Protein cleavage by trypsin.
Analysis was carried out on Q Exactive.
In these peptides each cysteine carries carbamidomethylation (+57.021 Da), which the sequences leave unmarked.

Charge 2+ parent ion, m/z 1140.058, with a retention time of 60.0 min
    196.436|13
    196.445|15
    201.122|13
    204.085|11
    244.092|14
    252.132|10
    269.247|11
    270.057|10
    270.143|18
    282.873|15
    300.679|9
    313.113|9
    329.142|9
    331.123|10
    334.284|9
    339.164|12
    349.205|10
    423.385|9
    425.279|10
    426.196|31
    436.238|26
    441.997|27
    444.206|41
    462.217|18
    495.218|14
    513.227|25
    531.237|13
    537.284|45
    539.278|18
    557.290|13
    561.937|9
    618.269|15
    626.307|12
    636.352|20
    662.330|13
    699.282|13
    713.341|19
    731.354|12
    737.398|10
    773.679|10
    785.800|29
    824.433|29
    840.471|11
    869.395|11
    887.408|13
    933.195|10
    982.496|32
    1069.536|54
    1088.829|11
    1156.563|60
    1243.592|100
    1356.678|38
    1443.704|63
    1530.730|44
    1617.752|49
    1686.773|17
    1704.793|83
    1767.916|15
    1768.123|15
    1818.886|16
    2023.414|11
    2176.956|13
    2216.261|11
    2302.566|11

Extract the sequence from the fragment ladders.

A neutral mass of 2278.101 Da follows from the precursor at m/z 1140.058 with charge 2+.

Stepping through the y ions from the C-terminus, beginning from water plus a proton (19.018):
y 349.205: +330.187 = residues not identified by this step
y 436.238: +87.033 = S
y 537.284: +101.046 = T
y 636.352: +99.068 = V
y 737.398: +101.046 = T
y 824.433: +87.035 = S
y 982.496: +158.063 = a gap that fits A + S, or G + T (order open)
y 1069.536: +87.040 = S
y 1156.563: +87.027 = S
y 1243.592: +87.029 = S
y 1356.678: +113.086 = L/I
y 1443.704: +87.026 = S
y 1530.730: +87.026 = S
y 1617.752: +87.022 = S
y 1704.793: +87.041 = S
How far from the last y ion to MH+? 574.32 = residues not identified by this step

The b ions, taken from the N-terminus, build up from a proton (1.007):
b2 201.122: +200.115 = a gap that fits L/I + S, or T + V (order open)
b 462.217: +261.095 = a gap that fits C(+57.02) + T, or F + N, or M(+15.99) + N (order open)
b 662.330: +200.113 = a gap that fits L/I + S, or T + V (order open)

Joining the ladders at b 462.217 and y 1704.793: 113.11 = L/I

These steps get as far as (200.115 Da)(261.095 Da)LSSSSLSSS(158.063 Da)STVTS(330.187 Da), leaving the gaps open. Read L as L or I.

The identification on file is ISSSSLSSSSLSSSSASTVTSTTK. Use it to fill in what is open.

200.115 Da is IS, whose residues add up to 200.116.
261.095 Da is SSS, whose residues add up to 261.096.
158.063 Da is SA, whose residues add up to 158.069.
330.187 Da is TTK, whose residues add up to 330.190.
Calculated mass 2278.102 Da; observed 2278.101 Da.

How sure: almost certain, 99%
Peak annotations: {"201.122": "b2", "270.143": "b3-H2O", "349.205": "y3", "436.238": "y4", "444.206": "b5-H2O", "462.217": "b5", "537.284": "y5", "557.290": "b6-H2O", "636.352": "y6", "662.330": "b7", "731.354": "b8-H2O", "737.398": "y7", "824.433": "y8", "982.496": "y10", "1069.536": "y11", "1156.563": "y12", "1243.592": "y13", "1356.678": "y14", "1443.704": "y15", "1530.730": "y16", "1617.752": "y17", "1686.773": "y18-H2O", "1704.793": "y18"}